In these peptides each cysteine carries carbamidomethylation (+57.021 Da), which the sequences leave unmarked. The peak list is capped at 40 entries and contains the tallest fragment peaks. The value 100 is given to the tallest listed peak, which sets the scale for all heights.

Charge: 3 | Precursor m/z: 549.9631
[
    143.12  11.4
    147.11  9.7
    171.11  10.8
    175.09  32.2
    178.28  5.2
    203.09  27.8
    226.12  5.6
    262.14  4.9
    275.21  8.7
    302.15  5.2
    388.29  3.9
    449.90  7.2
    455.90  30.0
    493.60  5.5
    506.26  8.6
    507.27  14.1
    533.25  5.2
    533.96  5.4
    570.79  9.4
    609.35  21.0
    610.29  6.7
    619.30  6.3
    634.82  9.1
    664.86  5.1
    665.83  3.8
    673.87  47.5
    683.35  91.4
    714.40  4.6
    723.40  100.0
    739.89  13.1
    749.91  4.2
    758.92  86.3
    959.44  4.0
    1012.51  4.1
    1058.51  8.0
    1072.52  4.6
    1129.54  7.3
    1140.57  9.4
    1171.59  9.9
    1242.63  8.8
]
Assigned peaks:
147.11: y1
275.21: y2
388.29: y3
609.35: y10++
673.87: y11++
723.40: y12++
758.92: y13++
203.09: b2
302.15: b3
664.86: y11-H2O++
714.40: y12-H2O++
749.91: y13-H2O++
175.09: a2
143.12: internal AV-CO
171.11: internal AV
Ranked matches:
1. MAVESRVTQEEIKK: 99%
Calculated mass: 1646.8662 Da
Bond coverage: 7 of 13
Order not shown by the fragments: S5-E11

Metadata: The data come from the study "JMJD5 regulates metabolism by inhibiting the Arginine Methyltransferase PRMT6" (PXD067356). The study's record names Homo sapiens and Mus musculus. Conditions of this sample: genotype: JMJD5 catalytically dead mutant. Enzyme used for proteolysis: trypsin. These are HCD spectra acquired on Orbitrap Fusion Lumos.